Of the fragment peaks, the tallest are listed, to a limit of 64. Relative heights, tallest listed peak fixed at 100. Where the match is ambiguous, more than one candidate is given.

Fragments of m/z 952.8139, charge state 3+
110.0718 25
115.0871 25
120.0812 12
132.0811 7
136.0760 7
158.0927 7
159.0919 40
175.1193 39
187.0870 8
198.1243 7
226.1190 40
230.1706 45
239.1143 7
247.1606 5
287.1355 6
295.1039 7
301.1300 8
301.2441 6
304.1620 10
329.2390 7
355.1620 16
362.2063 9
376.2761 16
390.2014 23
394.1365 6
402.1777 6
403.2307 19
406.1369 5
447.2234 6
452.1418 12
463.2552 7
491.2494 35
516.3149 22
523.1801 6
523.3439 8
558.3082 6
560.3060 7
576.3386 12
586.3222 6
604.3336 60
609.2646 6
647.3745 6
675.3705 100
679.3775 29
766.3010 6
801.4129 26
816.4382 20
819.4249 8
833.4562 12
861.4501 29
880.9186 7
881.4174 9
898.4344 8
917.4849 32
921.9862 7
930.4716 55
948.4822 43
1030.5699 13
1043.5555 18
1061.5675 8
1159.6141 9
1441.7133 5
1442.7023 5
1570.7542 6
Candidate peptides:
  [TMT6plex]-C[Carbamidomethyl]TLAWSLPQED[Dehydrated]GGAEITHYIVER (80%)
  anything else (20%)
Precursor neutral mass: 2855.420 Da
Peak annotations: y1 175.12, y2 304.16, y3 403.23, y4 516.31, y5 679.38, y6 816.44, y7 917.48, y8 1030.57, y9 1159.61, y13 1441.71, y14 1570.75, y16^2 898.43, b1 390.20, b2 491.25, b3 604.33, b4 675.37, b5 861.45, b6 948.48, b7 1061.57, y1-NH3 158.09, y2-NH3 287.14, b3-H2O 586.32, b6-H2O 930.47, b7-H2O 1043.56, a1 362.21, a2 463.26, a3 576.34, a4 647.37, a5 833.46, internal PQ-CO 198.12, internal PQ 226.12, internal TH 239.11, internal HY 301.13, internal PQE 355.16, internal THY 402.18, immonium H 110.07, immonium Y 136.08, immonium W 159.09, cleaved tag 230.17

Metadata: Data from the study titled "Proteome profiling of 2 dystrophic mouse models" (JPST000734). This sample is of Mus musculus origin. The sample: strain: C57BL/6 background; material: tibialis anterior muscle; health: mixed: healthy and Duchenne muscular dystrophy models; time: 16 weeks of age; multiplexed genotypes: wild type, mdx, mdx52 (3 mice each); fraction: IEF fraction 44. Proteins were subjected to digestion with trypsin. Instrument = Q Exactive; fragmentation = HCD.